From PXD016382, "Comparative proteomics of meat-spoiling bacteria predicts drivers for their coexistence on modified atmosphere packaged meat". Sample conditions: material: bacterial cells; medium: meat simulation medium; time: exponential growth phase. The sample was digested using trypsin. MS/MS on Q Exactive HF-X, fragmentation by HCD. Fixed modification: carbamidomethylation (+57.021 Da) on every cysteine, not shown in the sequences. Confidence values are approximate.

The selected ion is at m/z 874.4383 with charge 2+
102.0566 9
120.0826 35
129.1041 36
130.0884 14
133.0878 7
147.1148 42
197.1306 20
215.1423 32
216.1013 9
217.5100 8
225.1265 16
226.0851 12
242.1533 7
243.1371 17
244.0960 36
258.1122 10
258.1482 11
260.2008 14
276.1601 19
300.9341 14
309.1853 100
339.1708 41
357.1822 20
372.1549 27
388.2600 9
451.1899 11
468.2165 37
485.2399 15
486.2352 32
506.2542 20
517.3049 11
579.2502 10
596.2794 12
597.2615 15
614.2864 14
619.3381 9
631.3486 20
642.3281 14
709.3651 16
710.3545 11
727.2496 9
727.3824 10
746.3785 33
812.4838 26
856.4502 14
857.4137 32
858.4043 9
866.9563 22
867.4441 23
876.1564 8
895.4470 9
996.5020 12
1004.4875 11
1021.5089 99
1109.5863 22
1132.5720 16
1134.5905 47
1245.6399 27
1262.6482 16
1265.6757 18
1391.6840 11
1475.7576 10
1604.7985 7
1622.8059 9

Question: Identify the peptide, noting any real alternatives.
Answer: ELNEQLFQDNEQLK
Reliability: 0.99

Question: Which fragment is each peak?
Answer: 147.1148 is y1, 260.2008 is y2, 388.2600 is y3, 517.3049 is y4, 631.3486 is y5, 746.3785 is y6, 1021.5089 is y8, 1134.5905 is y9, 1262.6482 is y10, 243.1371 is b2, 357.1822 is b3, 614.2864 is b5, 129.1041 is y1-H2O, 130.0884 is y1-NH3, 1004.4875 is y8-NH3, 225.1265 is b2-H2O, 339.1708 is b3-H2O, 468.2165 is b4-H2O, 596.2794 is b5-H2O, 597.2615 is b5-NH3, 709.3651 is b6-H2O, 857.4137 is b7-NH3, 102.0566 is a1, 215.1423 is a2, 216.1013 is internal NE-CO, 226.0851 is internal NE-H2O, 242.1533 is internal QL, 244.0960 is internal NE, 258.1122 is internal EQ, 372.1549 is internal NEQ, 485.2399 is internal LNEQ, 120.0826 is F immonium

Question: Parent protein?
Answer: Nuclease SbcCD subunit C (CKN69_09355, A0A7Z8CXX8, Carnobacterium divergens), residues 486 to 499.

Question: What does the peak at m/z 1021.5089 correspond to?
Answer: The peak at m/z 1021.5089 is y8: the last 8 residues (FQDNEQLK), charge 1+.

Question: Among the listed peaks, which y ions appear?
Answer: y1, y2, y3, y4, y5, y6, y8, y9 and y10.

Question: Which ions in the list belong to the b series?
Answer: b2, b3 and b5.